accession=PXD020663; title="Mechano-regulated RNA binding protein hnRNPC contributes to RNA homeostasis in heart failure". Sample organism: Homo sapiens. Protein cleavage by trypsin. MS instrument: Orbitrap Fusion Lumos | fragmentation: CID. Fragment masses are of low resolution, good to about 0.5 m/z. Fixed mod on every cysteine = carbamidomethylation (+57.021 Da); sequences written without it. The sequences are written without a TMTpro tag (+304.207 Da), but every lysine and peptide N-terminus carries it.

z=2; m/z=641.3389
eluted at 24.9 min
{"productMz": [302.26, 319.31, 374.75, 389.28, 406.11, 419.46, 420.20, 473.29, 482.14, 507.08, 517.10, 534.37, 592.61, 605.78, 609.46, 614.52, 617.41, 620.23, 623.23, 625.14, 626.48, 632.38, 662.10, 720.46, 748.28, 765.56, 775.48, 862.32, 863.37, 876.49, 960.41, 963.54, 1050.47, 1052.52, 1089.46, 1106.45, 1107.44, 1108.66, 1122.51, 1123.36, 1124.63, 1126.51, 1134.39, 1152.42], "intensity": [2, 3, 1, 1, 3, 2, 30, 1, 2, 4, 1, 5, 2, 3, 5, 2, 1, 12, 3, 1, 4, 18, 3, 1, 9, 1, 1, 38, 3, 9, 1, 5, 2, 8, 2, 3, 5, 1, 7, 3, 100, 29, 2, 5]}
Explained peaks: 319.31 [y(3)], 406.11 [y(4)], 662.10 [y(6)], 862.32 [y(8)], 420.20 [b(1)], 507.08 [b(2)], 620.23 [b(3)], 748.28 [b(4)], 876.49 [b(5)], 963.54 [b(6)], 1050.47 [b(7)], 1107.44 [b(8)], 632.38 [precursor-H2O++], 863.37 [y(8) 13C]
Best match: DSLQQSSGR [99%]
Modified residues: only the fixed ones
Calculated monoisotopic mass: 1280.6645 Da
Intensity explained: 42%
Backbone bonds with an ion: 8 of 8
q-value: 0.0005
Protein match: Dystrophin (DMD, P11532)
Position in protein: 2043-2051
Taxon: Homo sapiens
Measured neutral mass: 1280.663 Da
Order taken from the database: none